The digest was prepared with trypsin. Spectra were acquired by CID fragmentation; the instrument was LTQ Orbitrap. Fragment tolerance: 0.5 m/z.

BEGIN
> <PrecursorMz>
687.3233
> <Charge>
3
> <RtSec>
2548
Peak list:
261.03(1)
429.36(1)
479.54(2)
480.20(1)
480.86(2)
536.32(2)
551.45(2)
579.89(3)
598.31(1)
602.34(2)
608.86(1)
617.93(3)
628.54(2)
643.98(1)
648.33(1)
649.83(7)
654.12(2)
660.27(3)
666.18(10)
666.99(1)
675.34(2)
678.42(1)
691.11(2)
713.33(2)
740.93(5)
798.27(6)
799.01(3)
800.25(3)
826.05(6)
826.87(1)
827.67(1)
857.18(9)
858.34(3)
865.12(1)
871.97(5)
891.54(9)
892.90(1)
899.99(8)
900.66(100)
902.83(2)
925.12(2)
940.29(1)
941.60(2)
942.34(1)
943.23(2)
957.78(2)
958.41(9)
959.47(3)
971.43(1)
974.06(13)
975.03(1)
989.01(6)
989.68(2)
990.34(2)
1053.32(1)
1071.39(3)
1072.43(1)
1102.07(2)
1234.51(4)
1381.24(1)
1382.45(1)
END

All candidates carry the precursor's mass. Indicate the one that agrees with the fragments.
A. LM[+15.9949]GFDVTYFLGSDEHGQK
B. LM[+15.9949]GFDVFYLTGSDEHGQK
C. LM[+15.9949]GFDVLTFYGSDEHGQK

Select B (LM[+15.9949]GFDVFYLTGSDEHGQK). For the b and y ions, the match counts are 18 for A, 26 for B and 17 for C.

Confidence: 99%
Assigned peaks:
y9++: 479.54
y10++: 536.32
b10++: 602.34
y11++: 617.93
y17+++: 649.83
y13++: 740.93
b7: 826.05
b7 13C: 826.87
y8: 857.18
y8 13C: 858.34
y15++: 871.97
y16-H2O++: 891.54
y16++: 900.66
y9: 958.41
y9 13C: 959.47
y17++: 974.06
y10: 1071.39
y10 13C: 1072.43
y11: 1234.51